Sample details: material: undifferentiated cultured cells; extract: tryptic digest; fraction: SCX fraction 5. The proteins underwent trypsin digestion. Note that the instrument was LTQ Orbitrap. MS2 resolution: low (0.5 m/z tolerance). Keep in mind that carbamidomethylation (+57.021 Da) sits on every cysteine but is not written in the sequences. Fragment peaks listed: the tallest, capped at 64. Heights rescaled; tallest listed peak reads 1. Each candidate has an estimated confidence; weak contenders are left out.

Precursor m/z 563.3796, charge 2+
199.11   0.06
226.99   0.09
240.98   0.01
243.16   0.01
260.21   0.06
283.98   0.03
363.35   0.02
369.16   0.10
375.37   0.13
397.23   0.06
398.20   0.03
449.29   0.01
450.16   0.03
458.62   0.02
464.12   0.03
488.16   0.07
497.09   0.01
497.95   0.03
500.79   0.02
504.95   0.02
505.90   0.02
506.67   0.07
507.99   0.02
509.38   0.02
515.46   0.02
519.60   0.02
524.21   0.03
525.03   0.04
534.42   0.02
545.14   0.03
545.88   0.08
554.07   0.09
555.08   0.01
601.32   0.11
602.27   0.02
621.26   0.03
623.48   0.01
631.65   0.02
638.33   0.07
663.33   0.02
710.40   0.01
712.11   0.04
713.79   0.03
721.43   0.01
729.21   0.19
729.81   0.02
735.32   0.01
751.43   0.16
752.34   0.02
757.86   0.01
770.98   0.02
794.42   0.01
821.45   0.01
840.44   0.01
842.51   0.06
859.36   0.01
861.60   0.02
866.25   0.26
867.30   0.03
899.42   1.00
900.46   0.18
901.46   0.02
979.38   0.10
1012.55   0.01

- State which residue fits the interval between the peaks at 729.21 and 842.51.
  The distance between the peaks is 113.30, which fits the residue mass of leucine or isoleucine (L/I), 113.08.

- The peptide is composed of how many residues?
  Number of residues: 10.

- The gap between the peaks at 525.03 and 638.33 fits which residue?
  A difference of 113.30 is observed; it matches leucine or isoleucine (L/I), residue mass 113.08.

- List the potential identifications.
    LIGLQLLDLK - 0.99

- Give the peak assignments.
  199.11 [a2], 226.99 [b2], 260.21 [y2], 283.98 [b3], 369.16 [a4], 375.37 [y3], 397.23 [b4], 450.16 [y8(2+)], 488.16 [y4], 506.67 [y9(2+)], 525.03 [b5], 554.07 [precursor-H2O(2+)], 601.32 [y5], 602.27 [y5 13C], 621.26 [b6-NH3], 638.33 [b6], 729.21 [y6], 751.43 [b7], 752.34 [b7 13C], 842.51 [y7], 866.25 [b8], 867.30 [b8 13C], 899.42 [y8], 900.46 [y8 13C], 979.38 [b9]

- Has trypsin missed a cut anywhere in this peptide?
  It has none.

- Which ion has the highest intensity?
  At m/z 899.42: y8, corresponding to the last 8 residues (GLQLLDLK), charge 1+.

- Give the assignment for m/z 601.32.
  The signal at m/z 601.32 is annotated y5: the last 5 residues (LLDLK), charge 1+.